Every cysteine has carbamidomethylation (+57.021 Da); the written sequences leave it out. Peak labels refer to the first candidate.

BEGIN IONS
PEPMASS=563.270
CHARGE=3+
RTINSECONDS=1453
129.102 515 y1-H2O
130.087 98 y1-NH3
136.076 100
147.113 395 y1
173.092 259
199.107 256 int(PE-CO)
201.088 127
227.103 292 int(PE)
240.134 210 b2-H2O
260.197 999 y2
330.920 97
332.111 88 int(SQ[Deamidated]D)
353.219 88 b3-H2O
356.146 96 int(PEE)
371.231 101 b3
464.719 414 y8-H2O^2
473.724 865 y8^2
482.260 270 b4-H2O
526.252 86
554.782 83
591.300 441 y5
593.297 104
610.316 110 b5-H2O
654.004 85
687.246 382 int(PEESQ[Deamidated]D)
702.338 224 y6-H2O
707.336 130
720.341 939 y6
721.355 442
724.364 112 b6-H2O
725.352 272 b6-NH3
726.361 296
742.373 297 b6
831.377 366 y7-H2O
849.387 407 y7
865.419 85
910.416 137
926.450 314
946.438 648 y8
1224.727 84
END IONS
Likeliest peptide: EKLEQNPEESQ[Deamidated]DIK
Confidence: probable, 90%
Mods: deamidation on Q11
Molecular formula: C70H114N18O30
Backbone bonds with an ion: 7 of 13
From protein: POU domain, class 5, transcription factor 1 (POU5F1, Q01860)
Taxon: Homo sapiens
Residues whose order the peaks leave open: E1-L3, E4-N6, S10-D12

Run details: Origin (species): Homo sapiens. Protease: trypsin. Fragmentation type: HCD.